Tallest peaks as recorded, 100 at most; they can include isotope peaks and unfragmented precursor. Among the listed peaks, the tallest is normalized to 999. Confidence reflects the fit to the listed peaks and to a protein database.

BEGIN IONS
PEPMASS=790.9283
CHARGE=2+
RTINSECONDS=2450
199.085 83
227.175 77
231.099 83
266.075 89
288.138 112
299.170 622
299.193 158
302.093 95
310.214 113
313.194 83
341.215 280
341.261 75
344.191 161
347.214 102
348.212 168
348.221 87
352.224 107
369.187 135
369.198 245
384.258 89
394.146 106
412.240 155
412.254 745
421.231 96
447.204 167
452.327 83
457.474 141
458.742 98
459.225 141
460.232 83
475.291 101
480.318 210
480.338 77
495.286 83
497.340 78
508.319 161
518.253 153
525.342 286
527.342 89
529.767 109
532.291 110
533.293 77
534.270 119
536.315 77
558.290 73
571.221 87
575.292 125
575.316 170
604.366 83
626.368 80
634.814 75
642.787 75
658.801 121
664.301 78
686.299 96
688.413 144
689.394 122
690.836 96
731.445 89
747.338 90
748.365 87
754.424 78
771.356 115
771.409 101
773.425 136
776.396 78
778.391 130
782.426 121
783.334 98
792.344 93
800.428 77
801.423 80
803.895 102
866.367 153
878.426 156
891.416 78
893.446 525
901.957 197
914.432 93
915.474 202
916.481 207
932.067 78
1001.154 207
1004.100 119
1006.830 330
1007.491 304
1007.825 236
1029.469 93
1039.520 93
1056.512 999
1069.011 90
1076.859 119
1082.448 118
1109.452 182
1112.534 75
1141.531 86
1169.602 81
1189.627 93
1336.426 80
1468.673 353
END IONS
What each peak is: b3 (299.170) | a4 (384.258) | b4 (412.254) | internal PYW (447.204) | b5-NH3 (508.319) | b5 (525.342) | y4 (532.291) | y4 isotope (533.293) | b6 (688.413) | prec-NH3^2 (782.426) | y7 (893.446) | y8 (1056.512) | y9 (1169.602)
Shortlist:
#1 IANLIYTPYWAQK	fairly high
Monoisotopic mass: 1579.8399 Da | Bond coverage: 5 of 12 | Species: Caulobacter vibrioides | Precursor neutral mass: 1579.842 Da | Order taken from the database: I1-N3, T7-Y9, W10-K13

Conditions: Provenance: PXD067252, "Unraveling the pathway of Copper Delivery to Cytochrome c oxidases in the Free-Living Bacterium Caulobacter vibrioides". The sample was obtained from Caulobacter vibrioides NA1000. Experimental condition: strain: NA1000; material: whole cells. Protease used: trypsin. Data acquired on timsTOF Pro.